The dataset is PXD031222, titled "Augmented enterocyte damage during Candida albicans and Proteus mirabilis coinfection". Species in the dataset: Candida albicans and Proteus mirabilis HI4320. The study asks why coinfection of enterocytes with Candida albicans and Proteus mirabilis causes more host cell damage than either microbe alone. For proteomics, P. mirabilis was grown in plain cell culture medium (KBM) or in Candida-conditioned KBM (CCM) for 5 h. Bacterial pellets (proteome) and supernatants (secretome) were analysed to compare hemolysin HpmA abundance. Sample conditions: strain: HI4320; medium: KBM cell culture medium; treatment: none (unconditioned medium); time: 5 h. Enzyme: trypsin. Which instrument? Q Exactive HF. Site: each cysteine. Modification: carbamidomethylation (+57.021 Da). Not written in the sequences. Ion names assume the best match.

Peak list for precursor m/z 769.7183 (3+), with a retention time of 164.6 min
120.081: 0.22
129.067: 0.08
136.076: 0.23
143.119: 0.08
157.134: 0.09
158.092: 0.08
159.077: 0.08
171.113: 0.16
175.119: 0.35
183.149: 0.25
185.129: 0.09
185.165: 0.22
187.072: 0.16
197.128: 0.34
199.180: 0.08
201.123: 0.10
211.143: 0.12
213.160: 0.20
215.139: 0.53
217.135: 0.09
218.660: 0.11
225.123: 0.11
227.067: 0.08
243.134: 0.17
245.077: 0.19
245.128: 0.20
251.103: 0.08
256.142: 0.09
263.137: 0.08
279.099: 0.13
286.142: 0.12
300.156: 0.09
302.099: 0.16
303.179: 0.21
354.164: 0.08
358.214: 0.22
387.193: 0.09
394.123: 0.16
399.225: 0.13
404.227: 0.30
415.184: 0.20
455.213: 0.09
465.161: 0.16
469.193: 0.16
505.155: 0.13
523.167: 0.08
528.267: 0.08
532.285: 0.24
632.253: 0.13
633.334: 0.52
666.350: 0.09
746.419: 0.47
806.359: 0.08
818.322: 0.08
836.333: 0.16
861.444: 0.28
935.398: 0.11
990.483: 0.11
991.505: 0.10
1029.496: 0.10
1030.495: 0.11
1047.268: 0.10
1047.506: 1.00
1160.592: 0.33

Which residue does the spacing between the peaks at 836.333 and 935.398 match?
The gap equals 99.065 and corresponds to valine (V), which has a residue mass of 99.068.

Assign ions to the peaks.
129.07 int. GA | 136.08 immonium Y | 143.12 int. AV-CO | 158.09 y1-NH3+ | 159.08 int. TG | 171.11 int. AV | 175.12 y1+ | 185.17 int. VL-CO | 187.07 int. DA | 213.16 int. VL | 215.14 a2+ | 225.12 b2-H2O+ | 227.07 int. ED-H2O | 243.13 b2+ | 245.08 int. ED | 251.10 int. DY-CO | 279.10 int. DY | 286.14 int. DAV | 300.16 int. LGE | 302.10 int. GED | 303.18 y3+ | 354.16 b3-H2O+ | 394.12 int. DYD | 399.23 int. DAVL | 404.23 y4+ | 415.18 int. LGED | 465.16 int. DYDA | 469.19 b4-H2O+ | 523.17 int. EDYD | 532.29 y5+ | 632.25 b5-H2O+ | 633.33 y6+ | 746.42 y7+ | 818.32 b7-H2O+ | 836.33 b7+ | 861.44 y8+ | 935.40 b8+ | 990.48 y9+ | 1029.50 y10-H2O+ | 1030.50 y10-H2O+ M+1 | 1047.51 y10+ | 1160.59 y11+

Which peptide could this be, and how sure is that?
EIEDYDAVLVLGEDLTQTGAR
Match probability: 0.99
Other possibilities: -

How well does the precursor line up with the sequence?
Error in ppm: +2.3 (calculated m/z 769.7165).

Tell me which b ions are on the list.
b2, b7 and b8.

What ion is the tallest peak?
Ion: y10+. m/z: 1047.506. Corresponds to the last 10 residues (GEDLTQTGAR), charge 1+.